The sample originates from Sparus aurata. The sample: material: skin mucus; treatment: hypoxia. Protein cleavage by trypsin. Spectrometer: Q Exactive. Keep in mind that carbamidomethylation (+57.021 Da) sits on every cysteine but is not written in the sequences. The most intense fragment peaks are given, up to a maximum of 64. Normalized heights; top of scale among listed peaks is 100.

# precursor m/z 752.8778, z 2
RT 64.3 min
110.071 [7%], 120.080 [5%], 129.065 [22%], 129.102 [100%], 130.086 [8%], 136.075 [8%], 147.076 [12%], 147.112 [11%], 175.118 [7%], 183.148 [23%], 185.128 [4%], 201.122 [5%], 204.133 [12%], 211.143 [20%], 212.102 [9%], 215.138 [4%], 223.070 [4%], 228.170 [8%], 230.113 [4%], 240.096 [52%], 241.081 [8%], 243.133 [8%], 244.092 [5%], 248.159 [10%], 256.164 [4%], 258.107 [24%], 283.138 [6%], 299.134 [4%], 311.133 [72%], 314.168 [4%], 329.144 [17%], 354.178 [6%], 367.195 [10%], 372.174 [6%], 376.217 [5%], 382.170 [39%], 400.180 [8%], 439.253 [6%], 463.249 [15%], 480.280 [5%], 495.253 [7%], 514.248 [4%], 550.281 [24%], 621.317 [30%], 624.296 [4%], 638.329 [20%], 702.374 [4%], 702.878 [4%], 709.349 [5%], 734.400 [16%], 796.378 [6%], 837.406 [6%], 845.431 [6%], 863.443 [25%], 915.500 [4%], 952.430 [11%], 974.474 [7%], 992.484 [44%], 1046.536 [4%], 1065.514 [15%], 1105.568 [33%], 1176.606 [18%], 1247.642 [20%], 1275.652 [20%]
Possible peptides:
1. EQAALEELASSQTK	99%
Formula: C62H105N17O26; Calculated mass: 1503.7417 Da; Explained intensity: 69%; Backbone bonds with an ion: 12 of 13; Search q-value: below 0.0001; From protein: Sperm-associated antigen 7 homolog (SPAG7, A0A671YT78); Location: 140-153; Protein's organism: Sparus aurata; Precursor neutral mass: 1503.741 Da; Residues the ladder does not order: E1-Q2
Peak annotations:
  129.10 y1-H2O
  311.13 b3-H2O
  240.10 b2-H2O
  992.48 y9
  382.17 b4-H2O
  1105.57 y10
  621.32 y6
  863.44 y8
  258.11 b2
  550.28 y5
  1247.64 y12
  1176.61 y11
  329.14 b3
  734.40 y7
  463.25 y4
  147.11 y1
  248.16 y2
  241.08 b2-NH3
  243.13 int LE
  400.18 b4
  130.09 y1-NH3
  974.47 y9-H2O
  495.25 b5-H2O
  372.17 int LEE
  845.43 y8-H2O
  376.22 y3
  624.30 b6-H2O
  314.17 int ALE
  256.16 int AAL
  185.13 int AL
  230.11 a2
  215.14 int LE-CO